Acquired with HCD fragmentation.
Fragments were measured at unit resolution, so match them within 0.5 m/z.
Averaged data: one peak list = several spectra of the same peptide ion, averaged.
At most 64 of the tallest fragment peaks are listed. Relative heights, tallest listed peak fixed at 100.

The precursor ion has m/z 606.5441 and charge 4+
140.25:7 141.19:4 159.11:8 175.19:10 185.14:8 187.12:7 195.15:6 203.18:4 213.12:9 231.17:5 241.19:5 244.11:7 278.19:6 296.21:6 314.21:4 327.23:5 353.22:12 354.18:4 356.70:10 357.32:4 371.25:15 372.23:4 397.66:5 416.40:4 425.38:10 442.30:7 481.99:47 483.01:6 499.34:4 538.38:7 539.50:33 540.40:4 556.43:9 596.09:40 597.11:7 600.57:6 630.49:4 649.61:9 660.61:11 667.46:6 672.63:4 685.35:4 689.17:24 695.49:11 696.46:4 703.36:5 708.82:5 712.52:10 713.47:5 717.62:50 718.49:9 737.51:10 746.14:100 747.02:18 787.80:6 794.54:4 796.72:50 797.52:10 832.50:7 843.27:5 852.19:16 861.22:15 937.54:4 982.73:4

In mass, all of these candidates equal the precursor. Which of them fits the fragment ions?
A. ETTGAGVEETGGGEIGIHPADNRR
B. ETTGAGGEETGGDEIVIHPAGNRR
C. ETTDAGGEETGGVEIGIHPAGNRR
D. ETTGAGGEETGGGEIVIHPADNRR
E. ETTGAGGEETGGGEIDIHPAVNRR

E.

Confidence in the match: very high
Assigned peaks:
746.14: y14++
717.62: y13++
796.72: y15++
481.99: y8++
596.09: y10++
539.50: y9++
689.17: y12++
852.19: y16-H2O++
861.22: y16++
371.25: b4-H2O
695.49: y6-NH3
660.61: y11++
425.38: y7++
356.70: y6++
712.52: y6
175.19: y1
213.12: b2-H2O
713.47: y6 iso1
231.17: b2
703.36: b8
203.18: a2
982.73: y19++
685.35: b8-H2O
372.23: b4-H2O iso1
696.46: y6-NH3 iso1